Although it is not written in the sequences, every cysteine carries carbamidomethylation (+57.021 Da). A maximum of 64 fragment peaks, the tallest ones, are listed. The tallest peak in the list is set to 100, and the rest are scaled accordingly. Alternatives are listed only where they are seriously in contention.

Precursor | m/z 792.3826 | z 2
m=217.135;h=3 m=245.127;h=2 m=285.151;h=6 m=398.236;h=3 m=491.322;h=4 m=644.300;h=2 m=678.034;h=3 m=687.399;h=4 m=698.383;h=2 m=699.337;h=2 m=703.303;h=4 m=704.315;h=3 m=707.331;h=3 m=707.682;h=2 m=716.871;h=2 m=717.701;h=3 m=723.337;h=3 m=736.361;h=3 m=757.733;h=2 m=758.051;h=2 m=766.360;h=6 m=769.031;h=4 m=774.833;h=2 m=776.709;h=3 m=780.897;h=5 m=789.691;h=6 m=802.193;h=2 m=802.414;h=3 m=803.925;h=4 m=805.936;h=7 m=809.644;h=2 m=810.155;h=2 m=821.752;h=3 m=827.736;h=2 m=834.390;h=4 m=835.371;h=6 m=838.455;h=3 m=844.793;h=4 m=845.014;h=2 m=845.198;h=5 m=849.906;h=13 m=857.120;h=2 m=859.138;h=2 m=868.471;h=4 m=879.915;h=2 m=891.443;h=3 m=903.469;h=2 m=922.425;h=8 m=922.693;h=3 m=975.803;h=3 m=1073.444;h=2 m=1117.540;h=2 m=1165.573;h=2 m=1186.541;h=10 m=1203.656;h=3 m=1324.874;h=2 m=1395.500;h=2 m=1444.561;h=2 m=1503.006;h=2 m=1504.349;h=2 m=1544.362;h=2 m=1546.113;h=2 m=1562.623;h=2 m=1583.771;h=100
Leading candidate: GLNLYTGEIEDMTK (0.45)
Interpreted peaks: 1583.77 parent | 1186.54 y10 | 922.43 y8 | 285.15 b3 | 398.24 b4 | 707.33 y12++ | 736.36 y6

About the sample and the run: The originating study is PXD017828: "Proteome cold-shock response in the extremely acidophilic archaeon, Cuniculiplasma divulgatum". Species sampled: Cuniculiplasma divulgatum. Conditions of this sample: strain: S5 (JCM 30642T); material: cells; medium: modified DSMZ medium 88. The protein sample was treated with trypsin for digestion.